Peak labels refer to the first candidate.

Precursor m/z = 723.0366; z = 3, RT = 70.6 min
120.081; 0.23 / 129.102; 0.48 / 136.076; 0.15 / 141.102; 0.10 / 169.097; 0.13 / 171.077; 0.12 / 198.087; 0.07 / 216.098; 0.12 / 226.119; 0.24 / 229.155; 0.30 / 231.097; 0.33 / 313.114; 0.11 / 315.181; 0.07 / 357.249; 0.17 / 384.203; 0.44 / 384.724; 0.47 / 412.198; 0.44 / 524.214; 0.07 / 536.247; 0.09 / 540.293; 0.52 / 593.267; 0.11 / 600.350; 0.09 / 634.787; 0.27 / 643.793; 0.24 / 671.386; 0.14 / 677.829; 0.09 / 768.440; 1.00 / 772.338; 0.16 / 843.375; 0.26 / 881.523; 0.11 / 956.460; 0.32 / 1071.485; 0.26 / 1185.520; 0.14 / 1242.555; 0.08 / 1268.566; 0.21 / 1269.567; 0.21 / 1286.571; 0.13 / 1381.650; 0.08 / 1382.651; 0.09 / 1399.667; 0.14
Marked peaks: 136.08 Imm-Y; 141.10 internal PA-CO; 169.10 internal PA; 198.09 internal NT-H2O; 216.10 internal NT; 226.12 internal PAG; 229.16 y2; 315.18 internal WK; 357.25 y3; 384.72 y7^2; 412.20 internal PAGW; 536.25 b10^2; 540.29 y10-NH3^2; 593.27 b11^2; 600.35 y5; 634.79 b12-H2O^2; 643.79 b12^2; 671.39 y6; 768.44 y7; 772.34 b7; 843.38 b8; 881.52 y8; 956.46 b9; 1071.49 b10; 1185.52 b11; 1268.57 b12-H2O; 1269.57 b12-H2O iso1; 1286.57 b12; 1381.65 b13-H2O; 1382.65 b13-H2O iso1; 1399.67 b13
Hits:
1) TAQNHGYALDNTLPAGWKPL (almost certain, 99%)
Modified residues: none
Formula: C98H147N27O29
Calculated mass: 2166.0858 Da
Share of listed intensity explained: 78%
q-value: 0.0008
From protein: Carbamoyl-phosphate synthase [ammonia], mitochondrial (CPS1, P31327)
Organism: Homo sapiens
Measured neutral mass: 2166.088 Da

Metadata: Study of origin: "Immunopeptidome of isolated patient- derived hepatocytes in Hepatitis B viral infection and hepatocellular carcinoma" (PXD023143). The sample analysed here came from Homo sapiens. The sample: extract: HLA-I bound peptides (immunoprecipitation). Prep note: protease digestion skipped. The instrument in this experiment was Orbitrap Fusion Lumos; ions were fragmented by HCD.